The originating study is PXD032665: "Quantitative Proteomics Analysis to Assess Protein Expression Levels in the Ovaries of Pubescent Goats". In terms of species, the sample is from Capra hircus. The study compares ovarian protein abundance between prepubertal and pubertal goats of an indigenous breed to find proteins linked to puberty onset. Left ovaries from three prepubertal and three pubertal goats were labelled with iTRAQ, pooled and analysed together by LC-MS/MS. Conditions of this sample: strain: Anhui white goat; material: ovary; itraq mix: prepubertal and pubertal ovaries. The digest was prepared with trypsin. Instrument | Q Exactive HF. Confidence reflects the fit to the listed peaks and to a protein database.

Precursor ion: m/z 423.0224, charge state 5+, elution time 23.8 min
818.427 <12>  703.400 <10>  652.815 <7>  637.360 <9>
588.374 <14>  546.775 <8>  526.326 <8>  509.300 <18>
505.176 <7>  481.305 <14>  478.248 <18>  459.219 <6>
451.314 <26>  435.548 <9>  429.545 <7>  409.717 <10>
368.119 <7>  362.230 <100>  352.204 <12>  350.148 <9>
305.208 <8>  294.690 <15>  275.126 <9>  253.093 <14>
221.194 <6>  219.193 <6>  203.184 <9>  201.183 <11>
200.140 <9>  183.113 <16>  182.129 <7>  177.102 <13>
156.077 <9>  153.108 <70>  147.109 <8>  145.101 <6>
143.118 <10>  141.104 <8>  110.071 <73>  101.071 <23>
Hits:
1. (+304.21)-GFQVAPDHHN(+0.98)DHK(+304.21) (firm, 99%)
Chemical formula: C79[13C]14H139N27[15N]2O27
Calculated monoisotopic mass: 2110.0806 Da
Precursor error: -2.3 ppm
Matched intensity: 65%
Cleavages seen: 10 of 12
Measured neutral mass: 2110.076 Da
Fragment assignments:
| m/z | ion |
|---|---|
| 362.230 | b1+ |
| 110.071 | Imm-H |
| 451.314 | y1+ |
| 101.071 | Imm-Q |
| 509.300 | b2+ |
| 478.248 | y5++ |
| 294.690 | y2++ |
| 253.093 | DH internal |
| 481.305 | a2+ |
| 588.374 | y2+ |
| 818.427 | y4+ |
| 352.204 | y3++ |
| 703.400 | y3+ |
| 409.717 | y4++ |
| 637.360 | b3+ |
| 435.548 | y8+++ |
| 275.126 | HH internal |
| 546.775 | y6++ |
| 368.119 | HN(+0.98)D internal |
| 505.176 | DHHN(+0.98) internal |
| 652.815 | y8++ |